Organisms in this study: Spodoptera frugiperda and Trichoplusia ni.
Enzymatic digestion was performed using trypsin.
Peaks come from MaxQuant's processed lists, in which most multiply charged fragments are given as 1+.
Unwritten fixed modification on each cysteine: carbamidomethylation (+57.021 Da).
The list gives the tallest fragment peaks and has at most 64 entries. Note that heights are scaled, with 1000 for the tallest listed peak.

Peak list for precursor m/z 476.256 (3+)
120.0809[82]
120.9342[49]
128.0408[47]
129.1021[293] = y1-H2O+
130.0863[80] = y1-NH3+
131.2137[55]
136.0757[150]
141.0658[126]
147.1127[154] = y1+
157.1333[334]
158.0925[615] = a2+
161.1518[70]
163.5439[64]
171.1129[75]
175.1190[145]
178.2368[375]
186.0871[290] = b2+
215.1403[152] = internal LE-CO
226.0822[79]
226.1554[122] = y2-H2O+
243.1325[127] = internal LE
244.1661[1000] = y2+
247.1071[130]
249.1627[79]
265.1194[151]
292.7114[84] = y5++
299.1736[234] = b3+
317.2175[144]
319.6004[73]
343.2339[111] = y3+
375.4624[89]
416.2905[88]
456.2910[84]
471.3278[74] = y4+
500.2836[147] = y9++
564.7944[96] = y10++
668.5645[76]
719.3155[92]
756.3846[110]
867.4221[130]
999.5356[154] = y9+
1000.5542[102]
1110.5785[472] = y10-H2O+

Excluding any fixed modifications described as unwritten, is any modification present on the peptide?
No.

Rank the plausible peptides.
NALENGEDIKVPK
Match probability: 0.99
Also possible: none close